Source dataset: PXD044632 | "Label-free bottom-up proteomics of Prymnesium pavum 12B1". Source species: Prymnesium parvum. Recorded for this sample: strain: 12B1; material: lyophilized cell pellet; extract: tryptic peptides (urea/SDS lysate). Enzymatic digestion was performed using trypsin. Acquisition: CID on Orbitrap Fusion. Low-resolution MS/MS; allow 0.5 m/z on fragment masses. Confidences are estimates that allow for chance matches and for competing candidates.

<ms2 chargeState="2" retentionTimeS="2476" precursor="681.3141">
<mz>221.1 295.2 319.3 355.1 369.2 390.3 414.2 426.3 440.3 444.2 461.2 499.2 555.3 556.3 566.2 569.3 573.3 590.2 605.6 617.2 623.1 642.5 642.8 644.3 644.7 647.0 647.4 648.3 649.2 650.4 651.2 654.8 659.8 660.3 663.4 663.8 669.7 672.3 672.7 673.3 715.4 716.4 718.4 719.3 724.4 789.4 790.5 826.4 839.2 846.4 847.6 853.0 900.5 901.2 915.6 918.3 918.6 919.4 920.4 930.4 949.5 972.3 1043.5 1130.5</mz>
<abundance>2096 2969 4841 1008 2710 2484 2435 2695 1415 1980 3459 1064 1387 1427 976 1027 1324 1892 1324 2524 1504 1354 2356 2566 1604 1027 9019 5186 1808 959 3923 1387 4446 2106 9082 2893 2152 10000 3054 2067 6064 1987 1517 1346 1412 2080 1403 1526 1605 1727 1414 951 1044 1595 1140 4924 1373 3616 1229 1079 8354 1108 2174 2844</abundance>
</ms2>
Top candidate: SGEAVEAAGEAASGR
Conf.: 99%
Protein: Uncharacterized protein (AB1Y20_006950, A0AB34J362)
Residues: 618-632
Measured neutral mass: 1360.614 Da
Residues whose order the peaks leave open: S1-V5, G14-R15
Fragment matches:
  319.3 y3
  390.3 y4
  426.3 b5-H2O
  444.2 b5
  461.2 y5
  555.3 b6-H2O
  573.3 b6
  590.2 y6
  644.3 b7
  647.4 y7
  672.3 p-H2O 2+
  715.4 b8
  716.4 b8 iso1
  718.4 y8
  789.4 y9
  918.3 y10
  1043.5 b12
  1130.5 b13